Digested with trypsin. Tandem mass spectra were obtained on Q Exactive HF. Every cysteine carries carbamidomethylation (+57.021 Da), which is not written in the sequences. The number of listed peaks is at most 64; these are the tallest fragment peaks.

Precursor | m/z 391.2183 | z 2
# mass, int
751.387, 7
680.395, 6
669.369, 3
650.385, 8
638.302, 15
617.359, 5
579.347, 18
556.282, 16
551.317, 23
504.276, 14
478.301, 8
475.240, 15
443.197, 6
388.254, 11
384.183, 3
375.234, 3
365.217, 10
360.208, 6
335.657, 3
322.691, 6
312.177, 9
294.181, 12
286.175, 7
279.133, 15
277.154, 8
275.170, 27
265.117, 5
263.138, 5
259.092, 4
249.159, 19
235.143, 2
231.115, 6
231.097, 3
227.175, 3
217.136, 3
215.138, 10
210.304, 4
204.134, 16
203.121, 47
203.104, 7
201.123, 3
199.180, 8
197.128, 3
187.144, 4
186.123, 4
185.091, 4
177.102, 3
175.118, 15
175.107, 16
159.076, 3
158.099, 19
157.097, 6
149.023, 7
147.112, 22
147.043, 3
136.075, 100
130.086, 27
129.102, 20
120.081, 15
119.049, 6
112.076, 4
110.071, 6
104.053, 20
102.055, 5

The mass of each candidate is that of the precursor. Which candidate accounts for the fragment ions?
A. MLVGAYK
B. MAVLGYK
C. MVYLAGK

C, namely MVYLAGK.

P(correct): 99%
Peak labels:
136.075,imm Y
203.121,a2
130.086,y1-NH3
275.170,y3
551.317,y5
147.112,y1
129.102,y1-H2O
104.053,imm M
249.159,internal YL-CO
204.134,y2
388.254,y4
277.154,internal YL
650.385,y6
231.115,b2
263.138,internal VY
186.123,y2-H2O
235.143,internal VY-CO